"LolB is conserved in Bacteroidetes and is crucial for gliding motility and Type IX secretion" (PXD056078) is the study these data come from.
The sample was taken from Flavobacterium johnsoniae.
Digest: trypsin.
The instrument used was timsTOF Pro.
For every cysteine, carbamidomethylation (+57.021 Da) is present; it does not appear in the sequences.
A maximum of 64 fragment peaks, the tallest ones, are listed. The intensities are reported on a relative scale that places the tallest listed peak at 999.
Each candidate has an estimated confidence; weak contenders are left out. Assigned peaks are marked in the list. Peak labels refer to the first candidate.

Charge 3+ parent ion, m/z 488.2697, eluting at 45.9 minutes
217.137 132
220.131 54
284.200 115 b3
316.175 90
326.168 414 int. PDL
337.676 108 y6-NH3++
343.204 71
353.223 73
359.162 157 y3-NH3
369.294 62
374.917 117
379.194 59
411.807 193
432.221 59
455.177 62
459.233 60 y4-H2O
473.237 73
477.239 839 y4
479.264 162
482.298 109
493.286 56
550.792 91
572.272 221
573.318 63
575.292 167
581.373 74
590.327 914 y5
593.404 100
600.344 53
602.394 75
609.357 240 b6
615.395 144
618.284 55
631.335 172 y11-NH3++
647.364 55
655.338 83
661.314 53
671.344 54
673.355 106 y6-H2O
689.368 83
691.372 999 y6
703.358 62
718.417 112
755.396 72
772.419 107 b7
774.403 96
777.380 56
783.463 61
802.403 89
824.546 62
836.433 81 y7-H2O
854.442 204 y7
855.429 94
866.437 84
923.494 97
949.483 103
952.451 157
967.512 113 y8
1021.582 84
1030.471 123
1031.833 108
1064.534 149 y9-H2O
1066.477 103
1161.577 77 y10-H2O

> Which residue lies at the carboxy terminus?
R = arginine.

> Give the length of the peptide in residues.
Length: 13 residues.

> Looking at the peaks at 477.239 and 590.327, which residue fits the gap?
The observed gap, 113.088, agrees with the residue mass of leucine or isoleucine (L/I), 113.084.

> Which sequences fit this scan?
LAVPDLYTLTNSR (99%)

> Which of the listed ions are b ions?
b3, b6 and b7.

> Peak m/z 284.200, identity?
Assignment for m/z 284.200: b3, i.e. the first 3 residues (LAV), charge 1+.

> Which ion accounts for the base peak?
The ion observed at m/z 691.372 is y6. It represents the last 6 residues (TLTNSR), charge 1+.